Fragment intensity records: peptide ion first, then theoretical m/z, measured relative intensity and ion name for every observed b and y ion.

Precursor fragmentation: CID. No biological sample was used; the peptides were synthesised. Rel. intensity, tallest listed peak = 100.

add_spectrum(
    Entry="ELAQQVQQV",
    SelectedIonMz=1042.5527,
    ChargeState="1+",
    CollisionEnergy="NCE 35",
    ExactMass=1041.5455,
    mz=np.array([314.171, 374.203, 442.230, 473.272, 570.288, 601.330, 669.357, 729.389, 797.415, 800.426, 913.510, 925.474]),
    intensity=np.array([1, 8, 5, 5, 19, 15, 72, 18, 54, 19, 2, 100]),
    assignment=["b3", "y3", "b4", "y4", "b5", "y5", "b6", "y6", "b7", "y7", "y8", "b8"]
)

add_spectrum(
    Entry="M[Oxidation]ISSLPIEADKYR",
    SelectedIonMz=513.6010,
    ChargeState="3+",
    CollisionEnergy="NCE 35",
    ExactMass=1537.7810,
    mz=np.array([175.119, 261.127, 291.156, 326.674, 338.182, 348.159, 391.196, 435.191, 447.738, 466.277, 496.264, 548.275, 552.806, 581.304, 596.322, 601.310, 639.838, 645.328, 652.341, 682.842, 696.380, 758.412, 781.384, 887.454, 894.468, 958.491, 991.521, 1073.518, 1104.605]),
    intensity=np.array([1, 6, 1, 1, 1, 3, 1, 1, 1, 1, 13, 1, 3, 1, 12, 1, 100, 1, 1, 1, 6, 1, 1, 1, 1, 1, 1, 1, 1]),
    assignment=["y1", "b2", "y4^2", "y5^2", "y2", "b3", "y6^2", "b4", "y7^2", "y3", "y8^2", "b5", "y9^2", "y4", "y10^2", "b11^2", "y11^2", "b6", "y5", "b12^2", "y12^2", "b7", "y6", "b8", "y7", "b9", "y8", "b10", "y9"]
)

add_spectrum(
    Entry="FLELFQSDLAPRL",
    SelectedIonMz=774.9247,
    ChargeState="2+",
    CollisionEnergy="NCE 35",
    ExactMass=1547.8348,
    mz=np.array([261.160, 288.203, 385.256, 386.222, 390.202, 450.251, 456.293, 503.286, 569.377, 580.327, 644.848, 650.355, 684.404, 701.390, 709.377, 771.436, 778.413, 865.445, 899.495, 980.472, 1046.563, 1093.556, 1159.647, 1164.594, 1261.646, 1288.690, 1401.774, 1417.747]),
    intensity=np.array([7, 2, 94, 16, 13, 1, 63, 10, 51, 2, 18, 17, 25, 7, 49, 1, 1, 13, 39, 10, 43, 39, 19, 100, 3, 11, 1, 1]),
    assignment=["b2", "y2", "y3", "y7^2", "b3", "y8^2", "y4", "b4", "y5", "y10^2", "y11^2", "b5", "y6", "y12^2", "b12^2", "y7", "b6", "b7", "y8", "b8", "y9", "b9", "y10", "b10", "b11", "y11", "y12", "b12"]
)

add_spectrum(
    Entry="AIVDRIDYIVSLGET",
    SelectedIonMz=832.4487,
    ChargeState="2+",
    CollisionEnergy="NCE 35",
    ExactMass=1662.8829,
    mz=np.array([249.108, 284.197, 306.130, 392.222, 399.224, 419.214, 506.246, 530.295, 555.325, 605.314, 623.346, 633.340, 668.409, 679.888, 690.854, 708.398, 718.398, 740.388, 772.920, 783.436, 796.930, 881.461, 946.499, 996.488, 1059.583, 1109.573, 1158.652, 1245.684, 1265.674, 1358.768, 1380.701, 1415.789, 1479.769, 1544.832]),
    intensity=np.array([1, 2, 3, 1, 2, 2, 24, 4, 4, 15, 8, 5, 10, 10, 5, 17, 20, 15, 100, 19, 6, 9, 26, 4, 41, 2, 85, 12, 2, 16, 2, 7, 1, 1]),
    assignment=["y2", "b3", "y3", "b7^2", "b4", "y4", "y5", "b9^2", "b5", "y6", "b11^2", "y11^2", "b6", "b12^2", "y12^2", "b13^2", "y7", "y13^2", "b14^2", "b7", "y14^2", "y8", "b8", "y9", "b9", "y10", "b10", "b11", "y11", "b12", "y12", "b13", "y13", "b14"]
)